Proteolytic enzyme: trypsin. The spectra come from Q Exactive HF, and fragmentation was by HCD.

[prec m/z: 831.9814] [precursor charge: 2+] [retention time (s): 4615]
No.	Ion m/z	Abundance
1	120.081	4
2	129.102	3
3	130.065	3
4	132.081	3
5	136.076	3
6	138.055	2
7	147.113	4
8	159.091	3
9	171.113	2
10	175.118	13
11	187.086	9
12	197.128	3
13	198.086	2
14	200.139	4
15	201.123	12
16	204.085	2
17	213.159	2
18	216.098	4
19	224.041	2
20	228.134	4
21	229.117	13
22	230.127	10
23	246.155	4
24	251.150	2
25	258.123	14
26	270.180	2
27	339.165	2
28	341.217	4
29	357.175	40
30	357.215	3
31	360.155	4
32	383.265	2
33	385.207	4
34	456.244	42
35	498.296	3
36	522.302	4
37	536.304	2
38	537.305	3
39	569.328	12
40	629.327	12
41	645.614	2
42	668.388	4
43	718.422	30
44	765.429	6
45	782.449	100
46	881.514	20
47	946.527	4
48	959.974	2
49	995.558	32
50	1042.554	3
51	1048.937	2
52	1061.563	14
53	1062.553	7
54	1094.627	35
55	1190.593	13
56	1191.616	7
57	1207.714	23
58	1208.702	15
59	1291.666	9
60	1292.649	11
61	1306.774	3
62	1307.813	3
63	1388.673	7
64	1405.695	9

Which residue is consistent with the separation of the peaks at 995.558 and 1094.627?
With a residue mass of 99.068, valine (V) matches the gap of 99.069.

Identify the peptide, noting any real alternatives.
- DIQVIVNVPPTIQAR, 99%

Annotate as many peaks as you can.
y1	175.118
y2	246.155
y9	995.558
y10	1094.627
y11	1207.714
y12	1306.774
b2	229.117
b3	357.175
b4	456.244
b5	569.328
b6	668.388
b7	782.449
b8	881.514
b3-H2O	339.165
a2	201.123
internal VP	197.128
internal QV-CO	200.139
internal VI	213.159
internal QV	228.134
internal IQV	341.217

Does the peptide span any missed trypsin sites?
Missed cleavages: none.

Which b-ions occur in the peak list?
b2, b3, b4, b5, b6, b7 and b8.

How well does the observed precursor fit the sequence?
Since the calculated m/z is 831.9805, the error works out to +1.1 ppm.